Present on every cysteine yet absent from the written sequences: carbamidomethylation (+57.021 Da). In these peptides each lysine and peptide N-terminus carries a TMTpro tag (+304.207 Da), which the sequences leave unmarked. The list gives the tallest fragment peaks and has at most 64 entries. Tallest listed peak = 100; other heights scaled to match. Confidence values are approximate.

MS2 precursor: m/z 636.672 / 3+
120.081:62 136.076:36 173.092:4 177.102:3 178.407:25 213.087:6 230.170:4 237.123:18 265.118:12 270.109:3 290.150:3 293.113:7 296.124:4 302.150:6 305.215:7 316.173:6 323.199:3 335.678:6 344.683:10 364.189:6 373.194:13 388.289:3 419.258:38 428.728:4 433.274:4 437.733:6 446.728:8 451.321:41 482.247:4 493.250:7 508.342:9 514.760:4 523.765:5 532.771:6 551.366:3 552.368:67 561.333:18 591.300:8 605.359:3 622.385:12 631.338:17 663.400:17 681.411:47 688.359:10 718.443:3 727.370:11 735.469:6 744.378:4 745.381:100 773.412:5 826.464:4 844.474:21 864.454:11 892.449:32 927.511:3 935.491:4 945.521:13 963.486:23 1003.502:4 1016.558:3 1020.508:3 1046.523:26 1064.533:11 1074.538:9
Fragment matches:
451.321 y1 +K
552.368 y2 +T
681.411 y3 +E
844.474 y4 +Y
945.521 y5 +T
1016.558 y6 +A
419.258 b1 +N
631.338 b3 +PD
688.359 b4 +G
745.381 b5 +G
892.449 b6 +F
963.486 b7 +A
1064.533 b8 +T
663.400 y3-H2O
826.464 y4-H2O
927.511 y5-H2O
727.370 b5-H2O
1046.523 b8-H2O
864.454 a6
935.491 a7
173.092 internal AT
213.087 internal PD
237.123 internal TY-CO
265.118 internal TY
270.109 internal PDG
293.113 internal YE
120.081 imm F
136.076 imm Y
305.215 tag ion
Match: NPDGGFATYETK
Match confidence: 99%
Competing matches: n/a
Modified residues: only the fixed ones
Molecular formula: C73[13C]14H132N16[15N]4O27
Calculated monoisotopic mass: 1906.9922 Da
Bonds covered: 10 of 11
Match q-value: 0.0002
Source protein: Lanosterol synthase (LSS, P48449)
Residues: 495-506
Taxon: Homo sapiens
Residues the ladder does not order: P2-D3
Probably mixed in: QQPDTEAVLNGK (3+, m/z 636.69): y2 508.342, b2 561.333, y3 622.385, y4 735.469, b4 773.412, b6 1003.502, b7 1074.538

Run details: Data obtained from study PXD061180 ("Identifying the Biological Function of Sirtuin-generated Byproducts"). The sample was taken from Homo sapiens. Experimental condition: strain: HCT116; material: cell lysate; extract: soluble fraction after 48-58 °C heat gradient; multiplexed treatments: water control, O-acetyl-ADP-ribose, ADP-ribose, nicotinamide, NAD, AMP (1 mM each). The peptides result from digestion with trypsin. The measurements used Orbitrap Fusion Lumos as the mass spectrometer and HCD for fragmentation.